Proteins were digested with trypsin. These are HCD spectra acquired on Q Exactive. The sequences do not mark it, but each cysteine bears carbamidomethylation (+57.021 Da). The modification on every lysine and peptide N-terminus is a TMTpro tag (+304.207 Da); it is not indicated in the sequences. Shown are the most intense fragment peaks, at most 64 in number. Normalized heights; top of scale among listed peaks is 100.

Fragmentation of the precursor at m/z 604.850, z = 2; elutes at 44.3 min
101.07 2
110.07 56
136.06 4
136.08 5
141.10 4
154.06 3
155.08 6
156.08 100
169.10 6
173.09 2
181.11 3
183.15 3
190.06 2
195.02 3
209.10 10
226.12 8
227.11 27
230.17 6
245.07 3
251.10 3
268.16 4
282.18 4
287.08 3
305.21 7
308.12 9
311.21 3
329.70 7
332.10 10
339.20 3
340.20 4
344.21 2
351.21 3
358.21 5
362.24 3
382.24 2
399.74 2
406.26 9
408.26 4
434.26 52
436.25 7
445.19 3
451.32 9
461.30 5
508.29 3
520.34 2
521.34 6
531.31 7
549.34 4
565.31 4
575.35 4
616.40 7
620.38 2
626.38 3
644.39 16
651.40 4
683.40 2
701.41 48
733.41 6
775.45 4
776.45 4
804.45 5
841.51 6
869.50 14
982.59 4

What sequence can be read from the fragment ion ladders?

A neutral mass of 1207.685 Da follows from the precursor at m/z 604.850 with charge 2+.

The y-ion series, read from the C-terminus, with a start of 19.018 (water plus a proton):
y1 156.08: +137.06 = H
y2 227.11: +71.03 = A
y3 340.20: +113.09 = L/I
y5 508.29: +168.09 = a gap that may be A + P (this step gives no order)
y6 565.31: +57.02 = G
y8 775.45: +210.14 = a gap that may be L/I + P (this step gives no order)
Whole peptide (MH+) minus the last y ion: 433.24 = E with the terminal +304.21

Stepping through the b ions from the N-terminus, beginning from a proton (1.007):
b1 434.26: +433.25 = E with the terminal +304.21
b2 531.31: +97.05 = P
b3 644.39: +113.08 = L/I
b4 701.41: +57.02 = G
b6 869.50: +168.09 = a gap that may be A + P (this step gives no order)
b7 982.59: +113.09 = L/I
Spacing between the final b ion and MH+ minus water: 208.09 = a gap that may be A + H (this step gives no order)

So far the sequence reads EPLG[gap 168.09]LAH, with masses in place of the unread parts. I and L are not distinguished.

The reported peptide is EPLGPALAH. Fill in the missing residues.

168.09 Da is PA, whose residues add up to 168.090.
Total: 1207.689 Da calculated, 1207.685 Da from the precursor.

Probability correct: 99%
Marked peaks:
ion	m/z
Imm-H	110.07
int. PA-CO	141.10
int. GP	155.08
y(1)	156.08
int. PA	169.10
y(2)-H2O	209.10
int. GPA	226.12
y(2)	227.11
int. PLG	268.16
int. PAL	282.18
cleaved tag	305.21
int. LGPA	339.20
y(3)	340.20
a(1)	406.26
b(1)	434.26
int. PLGPA	436.25
y(5)	508.29
b(2)	531.31
int. PLGPAL	549.34
y(6)	565.31
a(3)	616.40
b(3)-H2O	626.38
b(3)	644.39
b(4)-H2O	683.40
b(4)	701.41
y(8)	775.45
a(6)	841.51
b(6)	869.50
b(7)	982.59